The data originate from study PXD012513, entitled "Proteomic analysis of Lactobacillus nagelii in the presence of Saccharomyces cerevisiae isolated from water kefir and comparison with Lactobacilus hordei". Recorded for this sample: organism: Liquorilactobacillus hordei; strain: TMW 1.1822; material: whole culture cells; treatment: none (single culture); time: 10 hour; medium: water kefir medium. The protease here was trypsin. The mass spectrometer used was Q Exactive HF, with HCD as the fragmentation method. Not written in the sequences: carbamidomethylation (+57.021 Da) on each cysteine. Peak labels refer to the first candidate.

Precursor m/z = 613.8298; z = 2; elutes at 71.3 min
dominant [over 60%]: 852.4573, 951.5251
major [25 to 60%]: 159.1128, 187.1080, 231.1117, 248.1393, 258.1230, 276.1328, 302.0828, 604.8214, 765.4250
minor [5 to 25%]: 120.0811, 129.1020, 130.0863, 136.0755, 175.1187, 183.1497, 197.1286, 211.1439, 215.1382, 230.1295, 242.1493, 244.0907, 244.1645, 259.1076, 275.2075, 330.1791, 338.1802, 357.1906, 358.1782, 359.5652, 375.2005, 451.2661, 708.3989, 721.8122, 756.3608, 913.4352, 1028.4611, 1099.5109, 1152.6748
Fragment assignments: Imm-F 120.0811 | Imm-Y 136.0755 | int. VS-CO 159.1128 | y1 175.1187 | int. VS 187.1080 | a2 248.1393 | b2-H2O 258.1230 | b2-NH3 259.1076 | b2 276.1328 | y2 338.1802 | b3-H2O 357.1906 | b3-NH3 358.1782 | b3 375.2005 | y3 451.2661 | prec-H2O²⁺ 604.8214 | y6 708.3989 | y7 765.4250 | y8 852.4573 | y9 951.5251
Call: QFVSGGSILYR (99%)
Modifications: none
Explained intensity: 71%
Bond coverage: 7 of 10
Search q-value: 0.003
Source protein: Large ribosomal subunit protein bL27 (rpmA, A0A3S6QPS1)
Residues whose order the peaks leave open: Q1-F2, G6-I8